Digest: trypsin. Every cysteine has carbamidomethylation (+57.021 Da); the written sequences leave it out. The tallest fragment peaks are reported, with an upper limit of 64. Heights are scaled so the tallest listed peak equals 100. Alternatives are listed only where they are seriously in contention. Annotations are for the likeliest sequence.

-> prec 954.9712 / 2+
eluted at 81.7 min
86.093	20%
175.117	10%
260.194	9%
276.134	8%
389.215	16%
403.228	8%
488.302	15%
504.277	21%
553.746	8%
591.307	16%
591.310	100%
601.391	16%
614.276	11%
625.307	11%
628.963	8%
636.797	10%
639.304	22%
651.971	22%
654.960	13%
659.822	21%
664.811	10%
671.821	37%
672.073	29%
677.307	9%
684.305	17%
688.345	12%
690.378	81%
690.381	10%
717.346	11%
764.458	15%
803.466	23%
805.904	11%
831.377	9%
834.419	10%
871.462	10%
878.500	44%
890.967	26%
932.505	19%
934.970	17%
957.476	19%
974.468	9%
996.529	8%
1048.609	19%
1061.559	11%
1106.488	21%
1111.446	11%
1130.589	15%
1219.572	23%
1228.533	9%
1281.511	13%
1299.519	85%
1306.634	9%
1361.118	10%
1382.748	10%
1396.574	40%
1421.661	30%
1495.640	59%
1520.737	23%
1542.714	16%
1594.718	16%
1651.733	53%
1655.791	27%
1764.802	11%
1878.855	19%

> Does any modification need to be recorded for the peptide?
Negative.

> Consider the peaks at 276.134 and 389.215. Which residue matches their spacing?
The difference is 113.081, which corresponds to leucine or isoleucine (L/I), residue mass 113.084.

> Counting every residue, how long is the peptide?
Residue count: 16.

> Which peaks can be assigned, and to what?
- y1 +R, 175.117
- y3 +LD, 403.228
- y4 +T, 504.277
- y5 +S, 591.310
- y6 +V, 690.378
- y7 +I, 803.466
- y8 +E, 932.505
- y9 +E, 1061.559
- y11 +NM, 1306.634
- y12 +D, 1421.661
- y13 +V, 1520.737
- b2 +QF, 276.134
- b3 +I, 389.215
- b6 +VDN, 717.346
- b9 +MEE, 1106.488
- b10 +I, 1219.572
- b7-NH3, 831.377
- imm L/I, 86.093

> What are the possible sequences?
QFIVDNMEEIVSTLDR
Estimated probability: 0.99

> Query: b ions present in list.
b2, b3, b6, b9 and b10.

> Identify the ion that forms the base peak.
The m/z 591.310 peak is y5, meaning the last 5 residues (STLDR), charge 1+.

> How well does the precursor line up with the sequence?
With a calculated m/z of 954.9722, the error comes to -1.1 ppm.

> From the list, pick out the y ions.
y1, y3, y4, y5, y6, y7, y8, y9, y11, y12 and y13.